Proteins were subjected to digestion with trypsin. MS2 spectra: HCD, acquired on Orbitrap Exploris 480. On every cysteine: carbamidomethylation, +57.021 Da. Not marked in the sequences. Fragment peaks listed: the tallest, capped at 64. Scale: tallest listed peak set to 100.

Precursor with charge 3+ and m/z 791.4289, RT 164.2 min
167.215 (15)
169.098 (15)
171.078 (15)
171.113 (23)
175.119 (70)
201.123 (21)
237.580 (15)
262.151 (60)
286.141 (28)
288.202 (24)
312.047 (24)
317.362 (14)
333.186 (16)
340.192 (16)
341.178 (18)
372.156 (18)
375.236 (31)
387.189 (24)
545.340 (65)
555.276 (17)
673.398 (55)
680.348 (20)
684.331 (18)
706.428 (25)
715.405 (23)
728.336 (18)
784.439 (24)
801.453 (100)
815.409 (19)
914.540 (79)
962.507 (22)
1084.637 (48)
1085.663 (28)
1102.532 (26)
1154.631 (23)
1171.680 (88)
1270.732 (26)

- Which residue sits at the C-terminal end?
  Arginine [R].

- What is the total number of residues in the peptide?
  23 amino acid residues.

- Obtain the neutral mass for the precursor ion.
  2371.265 Da [(m/z − 1.00728) × 3].

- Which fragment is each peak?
  y(1) at 175.119; y(2) at 262.151; y(3) at 375.236; y(5) at 545.340; y(6) at 673.398; y(7) at 801.453; y(8) at 914.540; y(10) at 1084.637; y(11) at 1171.680; y(12) at 1270.732; b(3) at 286.141; b(4) at 387.189; b(8) at 815.409; b(11) at 1102.532; y(7)-NH3 at 784.439; y(11)-NH3 at 1154.631; b(6)-H2O at 555.276; b(7)-H2O at 684.331; internal-GI at 171.113; internal-LS at 201.123

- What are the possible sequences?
  DGITSVELSEAVSGLLQQGLISR
Estimated confidence: confident
Could also be: none in contention

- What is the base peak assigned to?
  Ion y(7) is the peak at m/z 801.453: the last 7 residues (QQGLISR), charge 1+.

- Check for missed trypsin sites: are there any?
  Count: 0.

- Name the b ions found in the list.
  b3, b4, b8 and b11.